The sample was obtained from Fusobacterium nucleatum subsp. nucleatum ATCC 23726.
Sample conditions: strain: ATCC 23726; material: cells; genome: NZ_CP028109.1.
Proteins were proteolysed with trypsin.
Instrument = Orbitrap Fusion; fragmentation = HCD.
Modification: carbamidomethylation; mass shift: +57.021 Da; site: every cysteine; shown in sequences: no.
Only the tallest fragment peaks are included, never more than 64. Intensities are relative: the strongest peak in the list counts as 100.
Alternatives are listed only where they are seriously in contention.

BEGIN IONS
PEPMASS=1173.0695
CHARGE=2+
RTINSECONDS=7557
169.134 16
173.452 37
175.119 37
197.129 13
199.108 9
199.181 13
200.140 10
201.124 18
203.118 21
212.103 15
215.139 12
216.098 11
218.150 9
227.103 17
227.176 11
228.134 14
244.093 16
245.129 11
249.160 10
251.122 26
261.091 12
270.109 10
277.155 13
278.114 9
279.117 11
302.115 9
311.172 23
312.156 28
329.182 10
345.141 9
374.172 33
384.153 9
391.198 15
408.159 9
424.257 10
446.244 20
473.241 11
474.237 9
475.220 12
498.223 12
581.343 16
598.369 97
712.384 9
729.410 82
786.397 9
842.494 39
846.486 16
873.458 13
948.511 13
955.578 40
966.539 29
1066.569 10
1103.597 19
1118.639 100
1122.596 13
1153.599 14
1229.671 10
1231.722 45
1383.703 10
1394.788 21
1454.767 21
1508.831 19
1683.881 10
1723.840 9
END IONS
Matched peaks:
175.119: y1 +R
598.369: y5
729.410: y6 +M
842.494: y7 +I
955.578: y8 +L
1118.639: y9 +Y
1231.722: y10 +I
1394.788: y11 +Y
1508.831: y12 +N
279.117: b2 +FM
408.159: b3 +E
581.343: y5-NH3
712.384: y6-NH3
251.122: a2
169.134: internal PV-CO
197.129: internal PV
199.181: internal LI-CO
200.140: internal NI-CO
216.098: internal NE-CO
227.176: internal LI
228.134: internal NI
244.093: internal NE
249.160: internal YI-CO
261.091: internal ME
277.155: internal YI
278.114: internal NY
311.172: internal PVN
391.198: internal NYI
424.257: internal PVNI
Proposed sequence: FMEEGNENYIYLIMPVNIR
How sure: 99%
Modifications: none | Backbone bonds with an ion: 11 of 18 | Source protein: DNA polymerase III, beta subunit (dnaN, D5RAM5) | Protein's organism: Fusobacterium nucleatum | Precursor neutral mass: 2344.124 Da